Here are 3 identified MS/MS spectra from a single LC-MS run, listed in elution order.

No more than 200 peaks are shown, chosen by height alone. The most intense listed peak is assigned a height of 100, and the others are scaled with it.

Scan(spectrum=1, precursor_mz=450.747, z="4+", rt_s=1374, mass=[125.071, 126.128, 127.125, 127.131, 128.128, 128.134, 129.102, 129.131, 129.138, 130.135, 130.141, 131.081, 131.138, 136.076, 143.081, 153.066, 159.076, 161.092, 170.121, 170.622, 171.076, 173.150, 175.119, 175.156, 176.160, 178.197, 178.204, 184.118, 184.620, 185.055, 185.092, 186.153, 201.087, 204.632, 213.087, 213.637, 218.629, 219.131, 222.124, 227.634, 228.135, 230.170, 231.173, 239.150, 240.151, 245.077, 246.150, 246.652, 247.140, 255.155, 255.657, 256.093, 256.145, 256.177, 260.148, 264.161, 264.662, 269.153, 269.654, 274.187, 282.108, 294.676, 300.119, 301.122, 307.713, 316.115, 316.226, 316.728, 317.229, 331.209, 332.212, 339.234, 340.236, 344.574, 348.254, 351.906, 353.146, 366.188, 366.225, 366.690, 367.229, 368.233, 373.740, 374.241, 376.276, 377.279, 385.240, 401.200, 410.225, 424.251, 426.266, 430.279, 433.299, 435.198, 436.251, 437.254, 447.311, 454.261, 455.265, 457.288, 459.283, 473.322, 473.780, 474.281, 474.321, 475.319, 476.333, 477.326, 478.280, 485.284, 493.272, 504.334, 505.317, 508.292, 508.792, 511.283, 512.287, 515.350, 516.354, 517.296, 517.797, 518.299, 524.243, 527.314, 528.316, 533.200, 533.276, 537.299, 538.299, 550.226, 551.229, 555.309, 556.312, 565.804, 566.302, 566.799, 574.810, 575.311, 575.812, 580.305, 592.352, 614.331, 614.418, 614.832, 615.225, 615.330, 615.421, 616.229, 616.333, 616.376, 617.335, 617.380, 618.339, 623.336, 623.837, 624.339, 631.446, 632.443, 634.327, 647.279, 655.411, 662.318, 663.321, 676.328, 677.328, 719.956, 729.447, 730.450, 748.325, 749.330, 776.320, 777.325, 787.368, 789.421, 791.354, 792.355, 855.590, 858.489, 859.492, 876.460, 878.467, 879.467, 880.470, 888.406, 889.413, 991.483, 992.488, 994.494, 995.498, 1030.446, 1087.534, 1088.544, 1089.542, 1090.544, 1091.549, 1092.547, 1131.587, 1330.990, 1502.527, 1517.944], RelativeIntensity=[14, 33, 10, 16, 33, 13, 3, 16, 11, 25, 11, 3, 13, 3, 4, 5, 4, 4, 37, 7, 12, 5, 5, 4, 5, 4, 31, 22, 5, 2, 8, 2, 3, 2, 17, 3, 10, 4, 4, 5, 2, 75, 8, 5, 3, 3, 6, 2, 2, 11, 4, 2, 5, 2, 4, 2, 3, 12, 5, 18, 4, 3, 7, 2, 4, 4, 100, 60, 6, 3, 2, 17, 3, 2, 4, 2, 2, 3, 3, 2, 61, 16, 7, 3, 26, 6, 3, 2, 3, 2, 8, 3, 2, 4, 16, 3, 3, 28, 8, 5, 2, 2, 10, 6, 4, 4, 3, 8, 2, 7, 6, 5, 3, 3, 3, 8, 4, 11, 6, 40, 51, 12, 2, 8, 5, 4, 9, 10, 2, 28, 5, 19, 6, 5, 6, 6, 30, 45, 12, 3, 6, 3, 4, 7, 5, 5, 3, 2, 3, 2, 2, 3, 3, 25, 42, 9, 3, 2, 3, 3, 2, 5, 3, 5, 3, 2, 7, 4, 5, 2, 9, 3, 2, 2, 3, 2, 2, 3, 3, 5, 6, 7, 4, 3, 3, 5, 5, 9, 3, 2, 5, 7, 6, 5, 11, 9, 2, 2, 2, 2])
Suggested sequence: (tmt)-HSTPDSAEDVRK(tmt) [near certain]
Bond coverage: 9 of 11
Fragment annotation: 376.276 -> y(1) +K(tmt); 631.446 -> y(3) +VR; 316.226 -> y(3)^2+; 373.740 -> y(4)^2+ +D; 473.780 -> y(6)^2+ +AE; 517.296 -> y(7)^2+ +S; 574.810 -> y(8)^2+ +D; 623.336 -> y(9)^2+ +P; 367.229 -> b(1) +(tmt)-H; 184.118 -> b(1)^2+; 454.261 -> b(2) +S; 227.634 -> b(2)^2+; 555.309 -> b(3) +T; 515.350 -> y(2)-NH3; 614.418 -> y(3)-NH3; 307.713 -> y(3)-NH3^2+; 729.447 -> y(4)-NH3; 858.489 -> y(5)-NH3; 508.292 -> y(7)-H2O^2+; 1131.587 -> y(8)-NH3; 565.804 -> y(8)-H2O^2+; 614.331 -> y(9)-H2O^2+; 436.251 -> b(2)-H2O; 218.629 -> b(2)-H2O^2+; 537.299 -> b(3)-H2O; 269.153 -> b(3)-H2O^2+; 339.234 -> a(1); 426.266 -> a(2); 527.314 -> a(3); 131.081 -> SA-CO internal; 159.076 -> SA internal; 185.092 -> PD-CO internal; 201.087 -> AE internal; 213.087 -> PD internal; 245.077 -> ED internal; 256.177 -> VR internal; 282.108 -> PDS-H2O internal; 300.119 -> PDS internal; 316.115 -> AED internal; 615.225 -> PDSAED internal; 230.170 -> cleaved tag; 126.128 -> reporter; 127.125 -> reporter; 127.131 -> reporter; 128.128 -> reporter; 128.134 -> reporter; 129.131 -> reporter; 129.138 -> reporter; 130.135 -> reporter; 130.141 -> reporter; 131.138 -> reporter; 184.620 -> b(1)^2+ M+1; 219.131 -> b(2)-H2O^2+ M+1; 228.135 -> b(2)^2+ M+1; 231.173 -> cleaved tag M+1; 269.654 -> b(3)-H2O^2+ M+1; 301.122 -> PDS internal M+1; 316.728 -> y(3)^2+ M+1; 317.229 -> y(3)^2+ M+2; 340.236 -> a(1) M+1; 368.233 -> b(1) M+1; 374.241 -> y(4)^2+ M+1; 377.279 -> y(1) M+1; 437.254 -> b(2)-H2O M+1; 455.265 -> b(2) M+1; 474.281 -> y(6)^2+ M+1; 508.792 -> y(7)-H2O^2+ M+1; 516.354 -> y(2)-NH3 M+1; 517.797 -> y(7)^2+ M+1; 518.299 -> y(7)^2+ M+2; 528.316 -> a(3) M+1; 538.299 -> b(3)-H2O M+1; 556.312 -> b(3) M+1; 566.302 -> y(8)-H2O^2+ M+1; 566.799 -> y(8)-H2O^2+ M+2; 616.229 -> PDSAED internal M+1; 730.450 -> y(4)-NH3 M+1; 859.492 -> y(5)-NH3 M+1

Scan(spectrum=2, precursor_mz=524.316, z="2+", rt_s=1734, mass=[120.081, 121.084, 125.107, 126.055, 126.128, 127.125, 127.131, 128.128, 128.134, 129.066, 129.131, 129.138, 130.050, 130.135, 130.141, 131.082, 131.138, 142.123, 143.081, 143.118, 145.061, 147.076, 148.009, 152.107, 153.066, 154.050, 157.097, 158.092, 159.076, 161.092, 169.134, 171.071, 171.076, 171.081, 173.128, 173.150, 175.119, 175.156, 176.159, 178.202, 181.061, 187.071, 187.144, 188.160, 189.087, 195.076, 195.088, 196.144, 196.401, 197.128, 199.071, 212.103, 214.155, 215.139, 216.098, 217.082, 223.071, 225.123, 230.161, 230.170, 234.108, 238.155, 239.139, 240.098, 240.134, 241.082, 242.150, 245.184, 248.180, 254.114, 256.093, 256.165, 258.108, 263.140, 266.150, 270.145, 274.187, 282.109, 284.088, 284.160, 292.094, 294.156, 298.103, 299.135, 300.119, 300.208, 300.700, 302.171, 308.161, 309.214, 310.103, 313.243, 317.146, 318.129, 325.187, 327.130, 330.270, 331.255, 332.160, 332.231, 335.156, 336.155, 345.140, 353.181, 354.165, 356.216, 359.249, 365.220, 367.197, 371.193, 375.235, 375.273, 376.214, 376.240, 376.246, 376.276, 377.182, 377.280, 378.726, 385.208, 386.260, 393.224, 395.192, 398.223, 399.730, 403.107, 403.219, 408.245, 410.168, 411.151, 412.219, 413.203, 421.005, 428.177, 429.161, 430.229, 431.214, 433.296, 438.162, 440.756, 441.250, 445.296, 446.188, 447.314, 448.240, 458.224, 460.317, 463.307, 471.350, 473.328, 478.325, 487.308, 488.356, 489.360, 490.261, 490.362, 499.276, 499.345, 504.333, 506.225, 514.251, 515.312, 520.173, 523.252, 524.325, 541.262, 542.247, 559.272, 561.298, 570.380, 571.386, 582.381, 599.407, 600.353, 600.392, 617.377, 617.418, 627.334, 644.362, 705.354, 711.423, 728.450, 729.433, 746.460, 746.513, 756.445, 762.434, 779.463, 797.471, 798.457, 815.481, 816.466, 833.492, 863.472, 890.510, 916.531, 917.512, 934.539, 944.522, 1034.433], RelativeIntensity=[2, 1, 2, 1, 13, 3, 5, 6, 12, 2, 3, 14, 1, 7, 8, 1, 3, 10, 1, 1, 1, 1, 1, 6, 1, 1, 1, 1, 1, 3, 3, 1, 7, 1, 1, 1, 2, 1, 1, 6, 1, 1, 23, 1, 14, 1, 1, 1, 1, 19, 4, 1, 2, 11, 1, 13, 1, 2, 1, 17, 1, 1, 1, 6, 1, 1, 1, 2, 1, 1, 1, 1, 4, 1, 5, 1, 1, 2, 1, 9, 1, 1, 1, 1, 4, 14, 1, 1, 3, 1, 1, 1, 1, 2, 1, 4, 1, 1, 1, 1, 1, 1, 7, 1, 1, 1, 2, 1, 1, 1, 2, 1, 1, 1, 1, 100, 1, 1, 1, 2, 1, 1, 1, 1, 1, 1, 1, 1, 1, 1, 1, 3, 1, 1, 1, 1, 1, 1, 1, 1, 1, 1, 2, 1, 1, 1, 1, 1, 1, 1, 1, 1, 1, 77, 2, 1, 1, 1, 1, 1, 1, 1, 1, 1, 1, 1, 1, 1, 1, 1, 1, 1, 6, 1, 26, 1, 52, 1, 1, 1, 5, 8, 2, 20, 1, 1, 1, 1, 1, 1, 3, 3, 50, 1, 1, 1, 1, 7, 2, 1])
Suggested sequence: LTSEQLK(tmt) [near certain]
Bond coverage: 6 of 6
Fragment annotation: 376.276 -> y(1) +K(tmt); 489.360 -> y(2) +L; 617.418 -> y(3) +Q; 746.460 -> y(4) +E; 833.492 -> y(5) +S; 934.539 -> y(6) +T; 215.139 -> b(2) +LT; 302.171 -> b(3) +S; 431.214 -> b(4) +E; 559.272 -> b(5) +Q; 359.249 -> y(1)-NH3; 471.350 -> y(2)-H2O; 599.407 -> y(3)-H2O; 600.392 -> y(3)-NH3; 728.450 -> y(4)-H2O; 729.433 -> y(4)-NH3; 365.220 -> y(4)-NH3^2+; 815.481 -> y(5)-H2O; 816.466 -> y(5)-NH3; 408.245 -> y(5)-H2O^2+; 916.531 -> y(6)-H2O; 917.512 -> y(6)-NH3; 197.128 -> b(2)-H2O; 284.160 -> b(3)-H2O; 413.203 -> b(4)-H2O; 541.262 -> b(5)-H2O; 542.247 -> b(5)-NH3; 187.144 -> a(2); 403.219 -> a(4); 515.312 -> parent-H2O^2+; 161.092 -> TS-CO internal; 171.076 -> TS-H2O internal; 189.087 -> TS internal; 199.071 -> SE-H2O internal; 214.155 -> QL-CO internal; 217.082 -> SE internal; 240.098 -> EQ-H2O internal; 242.150 -> QL internal; 258.108 -> EQ internal; 300.119 -> TSE-H2O internal; 318.129 -> TSE internal; 327.130 -> SEQ-H2O internal; 345.140 -> SEQ internal; 353.181 -> EQL-H2O internal; 371.193 -> EQL internal; 446.188 -> TSEQ internal; 458.224 -> SEQL internal; 230.170 -> cleaved tag; 126.128 -> reporter; 127.125 -> reporter; 127.131 -> reporter; 128.128 -> reporter; 128.134 -> reporter; 129.131 -> reporter; 129.138 -> reporter; 130.135 -> reporter; 130.141 -> reporter; 131.138 -> reporter; 377.280 -> y(1) M+1; 490.362 -> y(2) M+1

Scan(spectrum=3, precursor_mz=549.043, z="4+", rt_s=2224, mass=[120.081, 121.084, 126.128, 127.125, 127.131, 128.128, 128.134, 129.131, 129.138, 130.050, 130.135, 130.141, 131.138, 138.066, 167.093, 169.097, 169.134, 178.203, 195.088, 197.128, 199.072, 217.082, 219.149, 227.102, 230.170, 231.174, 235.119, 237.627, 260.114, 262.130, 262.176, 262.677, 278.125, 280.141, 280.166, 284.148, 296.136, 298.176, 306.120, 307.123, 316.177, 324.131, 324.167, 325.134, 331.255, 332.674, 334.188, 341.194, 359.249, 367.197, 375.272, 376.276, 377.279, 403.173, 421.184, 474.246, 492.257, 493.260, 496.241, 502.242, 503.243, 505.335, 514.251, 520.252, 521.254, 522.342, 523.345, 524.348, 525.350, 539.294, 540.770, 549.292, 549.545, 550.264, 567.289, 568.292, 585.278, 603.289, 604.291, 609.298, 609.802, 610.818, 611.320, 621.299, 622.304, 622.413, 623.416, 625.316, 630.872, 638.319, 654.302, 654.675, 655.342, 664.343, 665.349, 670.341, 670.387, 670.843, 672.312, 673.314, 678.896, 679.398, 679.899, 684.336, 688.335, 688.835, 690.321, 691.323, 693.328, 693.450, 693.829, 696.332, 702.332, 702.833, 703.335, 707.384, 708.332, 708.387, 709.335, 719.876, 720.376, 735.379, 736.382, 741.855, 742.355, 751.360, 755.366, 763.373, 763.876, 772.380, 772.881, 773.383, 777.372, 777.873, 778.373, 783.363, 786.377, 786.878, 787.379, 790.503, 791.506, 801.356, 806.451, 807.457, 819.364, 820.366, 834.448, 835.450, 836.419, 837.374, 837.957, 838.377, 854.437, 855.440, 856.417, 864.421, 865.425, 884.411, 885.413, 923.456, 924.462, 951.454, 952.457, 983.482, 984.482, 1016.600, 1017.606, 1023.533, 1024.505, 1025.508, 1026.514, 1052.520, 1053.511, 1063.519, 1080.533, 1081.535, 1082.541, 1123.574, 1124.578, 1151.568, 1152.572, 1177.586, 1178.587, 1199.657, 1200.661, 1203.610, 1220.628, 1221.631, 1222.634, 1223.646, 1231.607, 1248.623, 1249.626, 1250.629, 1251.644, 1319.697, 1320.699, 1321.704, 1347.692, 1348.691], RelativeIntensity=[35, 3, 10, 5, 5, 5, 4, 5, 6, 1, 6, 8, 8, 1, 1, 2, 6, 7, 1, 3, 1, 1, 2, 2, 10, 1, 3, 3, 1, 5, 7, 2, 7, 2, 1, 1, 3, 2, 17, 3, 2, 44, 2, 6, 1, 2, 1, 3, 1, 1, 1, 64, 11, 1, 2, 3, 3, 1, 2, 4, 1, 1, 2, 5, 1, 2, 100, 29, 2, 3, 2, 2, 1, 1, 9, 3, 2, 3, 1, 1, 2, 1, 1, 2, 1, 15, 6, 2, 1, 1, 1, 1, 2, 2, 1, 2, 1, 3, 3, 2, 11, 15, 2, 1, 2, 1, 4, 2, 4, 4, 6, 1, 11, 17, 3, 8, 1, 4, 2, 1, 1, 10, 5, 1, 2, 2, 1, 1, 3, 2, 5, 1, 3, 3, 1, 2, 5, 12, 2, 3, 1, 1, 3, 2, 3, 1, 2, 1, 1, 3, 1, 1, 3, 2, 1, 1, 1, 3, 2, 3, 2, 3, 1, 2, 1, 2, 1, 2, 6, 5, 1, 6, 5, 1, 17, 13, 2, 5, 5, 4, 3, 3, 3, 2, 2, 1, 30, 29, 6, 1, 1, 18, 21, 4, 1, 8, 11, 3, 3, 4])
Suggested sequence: EGHPVTSEPSRPEPAVFK(tmt) [near certain]
Bond coverage: 12 of 17
Fragment annotation: 376.276 -> y(1) +K(tmt); 523.345 -> y(2) +F; 262.176 -> y(2)^2+; 622.413 -> y(3) +V; 693.450 -> y(4) +A; 790.503 -> y(5) +P; 1016.600 -> y(7) +PE; 678.896 -> y(10)^2+ +PSR; 324.131 -> b(3) +EGH; 421.184 -> b(4) +P; 520.252 -> b(5) +V; 621.299 -> b(6) +T; 708.332 -> b(7) +S; 837.374 -> b(8) +E; 702.332 -> b(13)^2+; 786.377 -> b(15)^2+ +PA; 359.249 -> y(1)-NH3; 505.335 -> y(2)-H2O; 670.387 -> y(10)-NH3^2+; 306.120 -> b(3)-H2O; 403.173 -> b(4)-H2O; 502.242 -> b(5)-H2O; 603.289 -> b(6)-H2O; 690.321 -> b(7)-H2O; 819.364 -> b(8)-H2O; 693.328 -> b(13)-H2O^2+; 741.855 -> b(14)-H2O^2+; 777.372 -> b(15)-H2O^2+; 296.136 -> a(3); 492.257 -> a(5); 167.093 -> GH-CO internal; 169.097 -> PA internal; 169.134 -> PV-CO internal; 195.088 -> GH internal; 197.128 -> PV internal; 199.072 -> SE-H2O internal; 217.082 -> SE internal; 227.102 -> EP internal; 235.119 -> HP internal; 280.166 -> PVT-H2O internal; 298.176 -> PVT internal; 334.188 -> HPV internal; 341.194 -> PSR internal; 514.251 -> PVTSE internal; 567.289 -> PSRPE internal; 664.343 -> PSRPEP internal; 120.081 -> imm F; 230.170 -> cleaved tag; 126.128 -> reporter; 127.125 -> reporter; 127.131 -> reporter; 128.128 -> reporter; 128.134 -> reporter; 129.131 -> reporter; 129.138 -> reporter; 130.135 -> reporter; 130.141 -> reporter; 131.138 -> reporter; 121.084 -> imm F M+1; 231.174 -> cleaved tag M+1; 262.677 -> y(2)^2+ M+1; 307.123 -> b(3)-H2O M+1; 325.134 -> b(3) M+1; 377.279 -> y(1) M+1; 493.260 -> a(5) M+1; 503.243 -> b(5)-H2O M+1; 521.254 -> b(5) M+1; 524.348 -> y(2) M+1; 525.350 -> y(2) M+2; 568.292 -> PSRPE internal M+1; 604.291 -> b(6)-H2O M+1; 622.304 -> b(6) M+1; 623.416 -> y(3) M+1; 665.349 -> PSRPEP internal M+1; 679.398 -> y(10)^2+ M+1; 679.899 -> y(10)^2+ M+2; 691.323 -> b(7)-H2O M+1; 693.829 -> b(13)-H2O^2+ M+1; 702.833 -> b(13)^2+ M+1; 703.335 -> b(13)^2+ M+2; 742.355 -> b(14)-H2O^2+ M+1; 777.873 -> b(15)-H2O^2+ M+1; 778.373 -> b(15)-H2O^2+ M+2; 791.506 -> y(5) M+1; 820.366 -> b(8)-H2O M+1; 838.377 -> b(8) M+1; 1017.606 -> y(7) M+1

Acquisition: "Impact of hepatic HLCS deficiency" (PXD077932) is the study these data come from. Species of origin: Mus musculus. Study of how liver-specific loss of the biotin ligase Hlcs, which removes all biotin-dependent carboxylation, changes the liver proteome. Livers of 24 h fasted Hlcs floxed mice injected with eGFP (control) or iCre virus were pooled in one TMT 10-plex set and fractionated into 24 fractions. Proteins were proteolysed with trypsin. Note that the data were acquired on Orbitrap Fusion Lumos with HCD fragmentation.